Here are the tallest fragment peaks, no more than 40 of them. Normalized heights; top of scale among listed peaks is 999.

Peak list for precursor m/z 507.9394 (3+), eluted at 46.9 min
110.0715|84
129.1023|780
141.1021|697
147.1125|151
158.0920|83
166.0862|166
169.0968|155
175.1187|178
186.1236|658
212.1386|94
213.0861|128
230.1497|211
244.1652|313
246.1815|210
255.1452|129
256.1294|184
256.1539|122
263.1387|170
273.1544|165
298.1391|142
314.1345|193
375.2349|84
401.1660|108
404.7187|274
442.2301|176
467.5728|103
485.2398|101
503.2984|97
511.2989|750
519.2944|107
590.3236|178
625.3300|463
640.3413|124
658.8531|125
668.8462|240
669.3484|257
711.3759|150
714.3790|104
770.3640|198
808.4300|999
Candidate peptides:
1. (cam)-KSPDTKPAEPAAPR (low)
2. K(cam)SPDTKPAEPAAPR (very low)
Measured neutral mass: 1520.796 Da
Marked peaks for the first candidate: 141.1021 (int. PA-CO) | 158.0920 (y1-NH3) | 169.0968 (int. PA) | 175.1187 (y1) | 186.1236 (b1) | 212.1386 (int. TK-H2O) | 213.0861 (int. PD) | 230.1497 (int. TK) | 255.1452 (b2-H2O) | 256.1294 (b2-NH3) | 256.1539 (y5²⁺) | 273.1544 (b2) | 298.1391 (int. PAE) | 314.1345 (int. PDT) | 401.1660 (int. SPDT) | 404.7187 (y8²⁺) | 442.2301 (int. PDTK) | 485.2398 (b4) | 511.2989 (y5) | 519.2944 (y10²⁺) | 625.3300 (y12²⁺) | 640.3413 (y6) | 668.8462 (y13²⁺) | 669.3484 (y13²⁺ iso1) | 711.3759 (y7) | 714.3790 (b6) | 808.4300 (y8)

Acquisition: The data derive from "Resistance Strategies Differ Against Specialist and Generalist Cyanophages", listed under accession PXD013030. The sample: organism: Synechococcus; treatment: cyanophage infection. The enzyme used for digestion was trypsin. Mass spectrometer: Q Exactive. Fragmentation method: HCD.